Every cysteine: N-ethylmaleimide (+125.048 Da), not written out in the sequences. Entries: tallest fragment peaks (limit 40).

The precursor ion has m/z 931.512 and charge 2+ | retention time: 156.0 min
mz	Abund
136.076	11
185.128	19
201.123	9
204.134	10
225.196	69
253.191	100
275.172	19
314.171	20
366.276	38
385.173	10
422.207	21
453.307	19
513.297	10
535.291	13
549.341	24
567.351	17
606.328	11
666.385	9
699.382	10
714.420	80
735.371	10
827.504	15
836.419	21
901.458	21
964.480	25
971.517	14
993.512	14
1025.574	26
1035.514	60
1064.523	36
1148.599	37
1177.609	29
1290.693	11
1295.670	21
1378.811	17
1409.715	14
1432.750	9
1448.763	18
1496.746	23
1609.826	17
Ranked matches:
1. [Delta:H(2)C(2)]-ILLSNFLAQTEALM[Oxidation]AGK - 90%
Backbone bonds with an ion: 14 of 16
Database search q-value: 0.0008
Source protein: Glucose-6-phosphate isomerase (Pgi, P52029)
Protein positions: 428-444
Order not shown by the fragments: I1-L2, G16-K17
Annotation: 185.128 [int(LA)] | 201.123 [int(LS)] | 204.134 [y(2)] | 225.196 [a(2)] | 253.191 [b(2)] | 275.172 [y(3)] | 314.171 [int(EAL)] | 366.276 [b(3)] | 422.207 [y(4)] | 453.307 [b(4)] | 535.291 [y(5)] | 549.341 [b(5)-H2O] | 567.351 [b(5)] | 606.328 [y(6)] | 714.420 [b(6)] | 735.371 [y(7)] | 827.504 [b(7)] | 836.419 [y(8)] | 964.480 [y(9)] | 971.517 [y(10)-CH4SO] | 1035.514 [y(10)] | 1148.599 [y(11)] | 1295.670 [y(12)] | 1409.715 [y(13)] | 1432.750 [y(14)-CH4SO] | 1496.746 [y(14)] | 1609.826 [y(15)]

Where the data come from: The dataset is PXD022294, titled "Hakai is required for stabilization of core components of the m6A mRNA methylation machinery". The sample material stems from Drosophila melanogaster. Sample details: strain: S2R+; material: cells; silac mix: Hakai knockdown (heavy) vs lacZ control knockdown (light), forward. Digestion was done with trypsin. Which instrument and fragmentation? Q Exactive Plus and HCD.